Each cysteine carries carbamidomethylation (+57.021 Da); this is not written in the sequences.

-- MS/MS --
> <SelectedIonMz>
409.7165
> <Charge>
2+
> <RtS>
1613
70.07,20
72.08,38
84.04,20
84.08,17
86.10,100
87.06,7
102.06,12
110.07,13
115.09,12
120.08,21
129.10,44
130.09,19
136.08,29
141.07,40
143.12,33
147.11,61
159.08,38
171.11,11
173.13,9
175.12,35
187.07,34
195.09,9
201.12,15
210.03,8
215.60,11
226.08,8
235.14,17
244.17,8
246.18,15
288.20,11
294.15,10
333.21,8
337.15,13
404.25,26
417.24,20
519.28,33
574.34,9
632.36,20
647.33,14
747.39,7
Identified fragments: 147.11: y(1); 246.18: y(2); 333.21: y(3); 404.25: y(4); 519.28: y(5); 632.36: y(6); 747.39: y(7); 187.07: b(2); 129.10: y(1)-H2O; 130.09: y(1)-NH3; 159.08: a(2); 72.08: imm V; 84.08: imm K-NH3; 86.10: imm L/I
Proposed peptides:
1. ADIDASVK - 99%
Mass error: +0.4 ppm
Protein match: BRO1 domain-containing protein (Esi_0017_0013, D7FMH5)
Taxon: Ectocarpus siliculosus
Precursor neutral mass: 817.418 Da
Residues the ladder does not order: none

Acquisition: Sample: Ectocarpus siliculosus. Conditions of this sample: strain: Ec32; material: histones from isolated nuclei; extract: acid-extracted histones, SDS-PAGE gel band, protease digest. Proteolysis: trypsin. The instrument in this experiment was Q Exactive HF-X; ions were fragmented by HCD.